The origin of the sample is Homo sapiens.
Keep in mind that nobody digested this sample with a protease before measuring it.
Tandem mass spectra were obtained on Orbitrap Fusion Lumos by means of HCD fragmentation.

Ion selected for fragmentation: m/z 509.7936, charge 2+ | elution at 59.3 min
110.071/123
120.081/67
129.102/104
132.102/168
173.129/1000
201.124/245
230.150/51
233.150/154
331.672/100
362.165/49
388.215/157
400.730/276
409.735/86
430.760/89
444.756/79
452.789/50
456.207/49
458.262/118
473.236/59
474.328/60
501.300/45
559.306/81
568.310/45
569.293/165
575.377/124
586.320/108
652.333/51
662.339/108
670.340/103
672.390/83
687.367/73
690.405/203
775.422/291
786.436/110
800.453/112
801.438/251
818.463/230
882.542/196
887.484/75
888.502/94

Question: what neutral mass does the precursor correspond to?
In daltons, 1017.573, from (m/z − 1.00728) × 2.

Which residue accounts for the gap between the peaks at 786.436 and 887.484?
Taking the difference yields 101.048, in agreement with threonine (T), residue mass 101.048.

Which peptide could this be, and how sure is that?
SLQDTKITL (95%)

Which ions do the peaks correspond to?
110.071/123 [n/a]
120.081/67 [n/a]
129.102/104 [n/a]
132.102/168 [y1]
173.129/1000 [a2]
201.124/245 [b2]
230.150/51 [int. TK]
233.150/154 [y2]
331.672/100 [n/a]
362.165/49 [n/a]
388.215/157 [n/a]
400.730/276 [y7-H2O^2+]
409.735/86 [y7^2+]
430.760/89 [n/a]
444.756/79 [n/a]
452.789/50 [n/a]
456.207/49 [n/a]
458.262/118 [int. DTKI]
473.236/59 [int. QDTK]
474.328/60 [y4]
501.300/45 [n/a]
559.306/81 [n/a]
568.310/45 [n/a]
569.293/165 [n/a]
575.377/124 [y5]
586.320/108 [n/a]
652.333/51 [n/a]
662.339/108 [n/a]
670.340/103 [n/a]
672.390/83 [y6-H2O]
687.367/73 [n/a]
690.405/203 [y6]
775.422/291 [n/a]
786.436/110 [b7]
800.453/112 [y7-H2O]
801.438/251 [y7-NH3]
818.463/230 [y7]
882.542/196 [n/a]
887.484/75 [b8]
888.502/94 [n/a]

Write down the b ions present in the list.
b2, b7 and b8.

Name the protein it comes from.
Apolipoprotein B-100 (APOB, P04114), residues 2483 to 2491.